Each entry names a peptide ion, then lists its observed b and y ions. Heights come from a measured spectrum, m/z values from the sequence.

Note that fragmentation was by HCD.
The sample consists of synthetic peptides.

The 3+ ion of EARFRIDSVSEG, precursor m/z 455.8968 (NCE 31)
205.082 ... 417 "y2+"
292.114 ... 278 "y3+"
330.682 ... 417 "b5++"
357.188 ... 139 "b3+"
387.224 ... 139 "b6++"
444.738 ... 10000 "b7++"
488.254 ... 8613 "b8++"
537.788 ... 4307 "b9++"
581.304 ... 8750 "b10++"
645.826 ... 5415 "b11++"

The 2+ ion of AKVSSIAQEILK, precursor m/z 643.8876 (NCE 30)
147.113 ... 1000 "y1+"
200.139 ... 6602 "b2+"
260.197 ... 1100 "y2+"
299.208 ... 3401 "b3+"
373.281 ... 700 "y3+"
386.240 ... 600 "b4+"
457.751 ... 300 "b9++"
473.272 ... 500 "b5+"
502.324 ... 600 "y4+"
586.356 ... 700 "b6+"
608.369 ... 1899 "y11++"
630.382 ... 900 "y5+"
657.393 ... 300 "b7+"
701.419 ... 3201 "y6+"
785.452 ... 100 "b8+"
814.503 ... 1500 "y7+"
901.535 ... 2700 "y8+"
914.494 ... 800 "b9+"
988.567 ... 10000 "y9+"
1027.578 ... 900 "b10+"
1087.636 ... 8701 "y10+"
1140.662 ... 400 "b11+"

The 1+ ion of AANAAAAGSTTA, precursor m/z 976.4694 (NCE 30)
257.124 ... 5273 "b3+"
328.162 ... 8242 "b4+"
399.199 ... 8462 "b5+"
470.236 ... 10000 "b6+"
507.241 ... 2087 "y6+"
541.273 ... 3735 "b7+"
578.278 ... 2966 "y7+"
598.294 ... 3845 "b8+"
685.326 ... 1538 "b9+"

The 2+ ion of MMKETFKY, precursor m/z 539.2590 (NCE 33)
182.081 ... 10000 "y1+"
263.088 ... 1500 "b2+"
310.176 ... 4299 "y2+"
408.219 ... 1100 "y6++"
457.245 ... 1899 "y3+"
473.739 ... 1600 "y7++"
520.226 ... 1600 "b4+"
558.292 ... 1700 "y4+"
621.273 ... 1700 "b5+"
687.335 ... 2800 "y5+"
768.342 ... 2000 "b6+"
815.430 ... 6401 "y6+"
946.470 ... 3201 "y7+"

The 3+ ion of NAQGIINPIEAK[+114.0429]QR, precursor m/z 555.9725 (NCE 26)
175.119 ... 300 "y1+"
186.087 ... 1899 "b2+"
303.178 ... 600 "y2+"
308.680 ... 300 "y4++"
314.146 ... 1600 "b3+"
371.167 ... 600 "b4+"
373.201 ... 200 "y5++"
429.743 ... 300 "y6++"
478.270 ... 4399 "y7++"
484.251 ... 900 "b5+"
535.291 ... 2300 "y8++"
545.315 ... 1200 "y3+"
591.833 ... 1200 "y9++"
597.336 ... 900 "b6+"
616.353 ... 2400 "y4+"
648.375 ... 300 "y10++"
676.886 ... 2600 "y11++"
711.378 ... 2900 "b7+"
740.915 ... 1899 "y12++"
745.395 ... 10000 "y5+"
746.399 ... 2800 "b13++"
776.434 ... 300 "y13++"
808.431 ... 300 "b8+"
858.479 ... 600 "y6+"
955.532 ... 4700 "y7+"
1069.575 ... 1600 "y8+"
1182.659 ... 500 "y9+"